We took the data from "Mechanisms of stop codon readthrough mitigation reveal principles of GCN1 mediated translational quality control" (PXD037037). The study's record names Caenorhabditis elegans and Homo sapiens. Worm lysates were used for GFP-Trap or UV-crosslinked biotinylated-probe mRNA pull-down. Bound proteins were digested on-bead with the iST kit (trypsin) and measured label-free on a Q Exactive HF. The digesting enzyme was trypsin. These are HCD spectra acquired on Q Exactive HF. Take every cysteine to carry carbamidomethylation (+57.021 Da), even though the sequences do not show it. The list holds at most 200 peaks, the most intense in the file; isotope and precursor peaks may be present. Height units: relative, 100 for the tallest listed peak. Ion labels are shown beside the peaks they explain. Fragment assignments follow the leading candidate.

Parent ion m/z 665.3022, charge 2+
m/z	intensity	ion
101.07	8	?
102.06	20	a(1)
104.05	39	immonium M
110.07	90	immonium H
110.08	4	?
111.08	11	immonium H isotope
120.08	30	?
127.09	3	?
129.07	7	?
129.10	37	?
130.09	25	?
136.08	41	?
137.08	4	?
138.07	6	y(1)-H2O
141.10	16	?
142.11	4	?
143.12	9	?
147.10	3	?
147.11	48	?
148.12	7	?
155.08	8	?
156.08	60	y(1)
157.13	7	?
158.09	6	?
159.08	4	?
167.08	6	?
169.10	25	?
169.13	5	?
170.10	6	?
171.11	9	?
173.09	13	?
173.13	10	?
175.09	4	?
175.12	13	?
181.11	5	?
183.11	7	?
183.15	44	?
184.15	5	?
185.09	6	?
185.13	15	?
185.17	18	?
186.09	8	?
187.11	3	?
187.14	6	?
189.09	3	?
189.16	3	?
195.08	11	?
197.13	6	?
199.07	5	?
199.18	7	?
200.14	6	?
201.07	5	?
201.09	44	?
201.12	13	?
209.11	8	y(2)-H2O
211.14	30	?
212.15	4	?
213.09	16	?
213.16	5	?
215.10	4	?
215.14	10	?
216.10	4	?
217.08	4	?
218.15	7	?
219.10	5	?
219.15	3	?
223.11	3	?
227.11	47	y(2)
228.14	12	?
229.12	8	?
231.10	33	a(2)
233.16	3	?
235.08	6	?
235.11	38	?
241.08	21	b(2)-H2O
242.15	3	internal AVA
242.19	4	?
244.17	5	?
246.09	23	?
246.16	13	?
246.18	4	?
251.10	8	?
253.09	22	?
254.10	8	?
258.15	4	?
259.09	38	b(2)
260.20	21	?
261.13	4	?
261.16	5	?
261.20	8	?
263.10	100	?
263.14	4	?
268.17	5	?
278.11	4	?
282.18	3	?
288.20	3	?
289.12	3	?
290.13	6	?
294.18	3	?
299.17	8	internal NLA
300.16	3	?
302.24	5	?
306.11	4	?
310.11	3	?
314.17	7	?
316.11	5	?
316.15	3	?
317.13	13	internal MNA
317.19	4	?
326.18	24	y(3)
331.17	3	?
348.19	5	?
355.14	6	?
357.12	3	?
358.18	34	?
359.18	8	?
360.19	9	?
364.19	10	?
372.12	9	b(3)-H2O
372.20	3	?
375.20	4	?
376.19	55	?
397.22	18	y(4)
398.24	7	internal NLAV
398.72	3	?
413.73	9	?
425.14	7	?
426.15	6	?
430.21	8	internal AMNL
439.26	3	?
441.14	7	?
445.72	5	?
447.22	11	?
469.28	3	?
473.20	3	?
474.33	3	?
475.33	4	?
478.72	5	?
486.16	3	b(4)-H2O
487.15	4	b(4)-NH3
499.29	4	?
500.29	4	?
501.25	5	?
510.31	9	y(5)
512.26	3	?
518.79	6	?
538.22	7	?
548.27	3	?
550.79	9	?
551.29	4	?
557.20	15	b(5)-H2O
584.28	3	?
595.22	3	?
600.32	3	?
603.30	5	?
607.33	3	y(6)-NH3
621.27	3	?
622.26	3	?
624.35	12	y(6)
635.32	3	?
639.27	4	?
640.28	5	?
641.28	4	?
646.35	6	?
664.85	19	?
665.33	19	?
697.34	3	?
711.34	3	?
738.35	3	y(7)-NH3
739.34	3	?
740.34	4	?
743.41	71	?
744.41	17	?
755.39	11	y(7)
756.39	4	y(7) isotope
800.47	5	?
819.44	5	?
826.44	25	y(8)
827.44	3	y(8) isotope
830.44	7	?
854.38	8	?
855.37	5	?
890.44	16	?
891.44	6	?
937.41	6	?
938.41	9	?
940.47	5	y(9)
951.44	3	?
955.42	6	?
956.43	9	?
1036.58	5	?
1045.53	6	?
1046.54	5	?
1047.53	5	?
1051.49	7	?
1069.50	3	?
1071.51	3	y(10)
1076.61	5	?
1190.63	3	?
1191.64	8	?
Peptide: EEMNAMNLAVAH
Chance of being right: 0.99
Mods: none
Theoretical neutral mass: 1328.5853 Da
Mass error: +3.4 ppm
Bond coverage: 10 of 11
Source protein: Nop domain-containing protein (nol-58, O45012)
Location: 131-142
Peptide ends: one end was not made by the enzyme
Order taken from the database: none